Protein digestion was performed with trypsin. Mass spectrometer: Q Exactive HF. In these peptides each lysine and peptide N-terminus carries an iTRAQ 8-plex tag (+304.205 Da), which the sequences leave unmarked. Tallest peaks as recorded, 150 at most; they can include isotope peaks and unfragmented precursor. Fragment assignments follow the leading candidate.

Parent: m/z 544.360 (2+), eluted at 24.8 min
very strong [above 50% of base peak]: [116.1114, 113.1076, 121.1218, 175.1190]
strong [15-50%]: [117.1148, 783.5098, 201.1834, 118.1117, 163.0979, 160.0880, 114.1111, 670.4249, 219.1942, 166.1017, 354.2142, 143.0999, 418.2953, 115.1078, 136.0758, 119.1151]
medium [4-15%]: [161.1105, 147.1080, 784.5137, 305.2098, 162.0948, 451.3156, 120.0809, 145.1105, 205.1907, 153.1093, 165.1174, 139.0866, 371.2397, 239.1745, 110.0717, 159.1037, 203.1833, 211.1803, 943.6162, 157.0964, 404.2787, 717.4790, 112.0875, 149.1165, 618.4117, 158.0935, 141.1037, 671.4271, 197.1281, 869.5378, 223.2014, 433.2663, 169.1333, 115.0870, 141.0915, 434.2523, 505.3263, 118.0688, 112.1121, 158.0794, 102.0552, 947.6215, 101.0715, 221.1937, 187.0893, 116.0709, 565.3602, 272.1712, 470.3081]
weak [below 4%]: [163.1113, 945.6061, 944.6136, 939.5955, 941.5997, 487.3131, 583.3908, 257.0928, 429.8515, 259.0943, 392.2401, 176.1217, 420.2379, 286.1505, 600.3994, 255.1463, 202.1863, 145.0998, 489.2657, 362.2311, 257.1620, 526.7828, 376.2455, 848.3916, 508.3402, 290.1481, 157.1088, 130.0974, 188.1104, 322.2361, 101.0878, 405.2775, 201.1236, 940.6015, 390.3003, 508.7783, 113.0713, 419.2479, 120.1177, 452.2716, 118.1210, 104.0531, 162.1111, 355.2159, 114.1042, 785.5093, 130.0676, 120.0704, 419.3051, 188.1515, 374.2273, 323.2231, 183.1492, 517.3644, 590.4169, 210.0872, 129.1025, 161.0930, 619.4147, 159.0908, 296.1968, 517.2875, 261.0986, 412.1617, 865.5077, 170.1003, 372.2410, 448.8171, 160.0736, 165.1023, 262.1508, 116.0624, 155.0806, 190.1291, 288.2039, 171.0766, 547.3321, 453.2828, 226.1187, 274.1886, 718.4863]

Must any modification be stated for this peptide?
None to report.

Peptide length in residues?
Residue count: 7.

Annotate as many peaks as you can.
| m/z | ion |
|---|---|
| 175.1190 | y1 |
| 274.1886 | y2 |
| 371.2397 | y3 |
| 470.3081 | y4 |
| 583.3908 | y5 |
| 670.4249 | y6 |
| 418.2953 | b1 |
| 505.3263 | b2 |
| 618.4117 | b3 |
| 717.4790 | b4 |
| 157.1088 | y1-H2O |
| 158.0935 | y1-NH3 |
| 257.1620 | y2-NH3 |
| 354.2142 | y3-NH3 |
| 453.2828 | y4-NH3 |
| 487.3131 | b2-H2O |
| 600.3994 | b3-H2O |
| 390.3003 | a1 |
| 590.4169 | a3 |
| 296.1968 | int VPV |
| 112.0875 | imm(R-NH3) |
| 305.2098 | cleaved tag |
| 113.1076 | reporter ion |
| 114.1042 | reporter ion |
| 114.1111 | reporter ion |
| 115.1078 | reporter ion |
| 116.1114 | reporter ion |
| 117.1148 | reporter ion |
| 118.1117 | reporter ion |
| 118.1210 | reporter ion |
| 119.1151 | reporter ion |
| 120.1177 | reporter ion |
| 121.1218 | reporter ion |
| 176.1217 | y1+i |
| 355.2159 | y3-NH3+i |
| 372.2410 | y3+i |
| 619.4147 | b3+i |
| 671.4271 | y6+i |
| 718.4863 | b4+i |

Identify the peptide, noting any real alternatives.
LSIVPVR
Est. probability: 0.99

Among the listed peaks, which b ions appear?
b1, b2, b3 and b4.

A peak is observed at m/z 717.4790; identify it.
For m/z 717.4790, the assignment is b4: the first 4 residues (LSIV), charge 1+.

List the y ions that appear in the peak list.
y1, y2, y3, y4, y5 and y6.

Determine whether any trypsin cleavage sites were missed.
No.